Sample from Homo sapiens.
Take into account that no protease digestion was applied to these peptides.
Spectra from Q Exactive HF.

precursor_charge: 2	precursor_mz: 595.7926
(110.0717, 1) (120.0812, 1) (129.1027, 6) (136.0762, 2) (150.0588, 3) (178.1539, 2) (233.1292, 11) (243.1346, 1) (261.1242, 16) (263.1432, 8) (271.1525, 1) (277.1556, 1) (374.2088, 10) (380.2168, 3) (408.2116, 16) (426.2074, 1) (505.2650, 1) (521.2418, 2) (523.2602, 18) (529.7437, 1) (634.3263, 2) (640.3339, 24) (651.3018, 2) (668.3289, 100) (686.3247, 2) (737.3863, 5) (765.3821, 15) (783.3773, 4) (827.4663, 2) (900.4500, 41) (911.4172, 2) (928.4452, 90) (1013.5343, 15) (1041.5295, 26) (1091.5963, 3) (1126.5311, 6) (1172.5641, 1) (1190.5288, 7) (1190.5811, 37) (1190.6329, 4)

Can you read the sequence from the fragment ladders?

With m/z 595.7926 and charge 2+, the precursor has a neutral mass of 1189.571 Da.

y ladder, read from the C-terminal end, beginning with water plus a proton (19.018):
y1 150.0588: +131.0410 = M
y2 263.1432: +113.0844 = L/I
y3 426.2074: +163.0642 = Y
y4 523.2602: +97.0528 = P
y5 686.3247: +163.0645 = Y
y6 783.3773: +97.0526 = P
Going from the last y ion to the whole peptide (MH+): 407.20 = a gap of unknown composition

b ions: N-terminus first, starting mass one proton (1.007):
b2 271.1525: +270.1452 = a gap that could be N + R
b3 408.2116: +137.0591 = H
b4 505.2650: +97.0534 = P
b5 668.3289: +163.0639 = Y
b6 765.3821: +97.0532 = P
b7 928.4452: +163.0631 = Y
b8 1041.5295: +113.0843 = L/I
Subtract the last b ion from the whole peptide (MH+, less water): 131.04 = M

Sequence with mass gaps: (270.1452 Da)HPYPYLM. Mass does not tell L from I, so L stands for either.

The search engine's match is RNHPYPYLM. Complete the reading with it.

- RN: calculated 270.144, observed 270.1452
Peptide mass: 1189.570 Da (calculated).

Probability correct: 0.99
What each peak is: 110.0717 (imm(H)) | 136.0762 (imm(Y)) | 150.0588 (y1) | 233.1292 (int. PY-CO) | 261.1242 (int. PY) | 263.1432 (y2) | 271.1525 (b2) | 277.1556 (int. YL) | 374.2088 (int. PYL) | 380.2168 (a3) | 408.2116 (b3) | 426.2074 (y3) | 505.2650 (b4) | 521.2418 (int. PYPY) | 523.2602 (y4) | 634.3263 (int. PYPYL) | 640.3339 (a5) | 651.3018 (b5-NH3) | 668.3289 (b5) | 686.3247 (y5) | 737.3863 (a6) | 765.3821 (b6) | 783.3773 (y6) | 900.4500 (a7) | 911.4172 (b7-NH3) | 928.4452 (b7) | 1013.5343 (a8) | 1041.5295 (b8) | 1190.5811 (parent)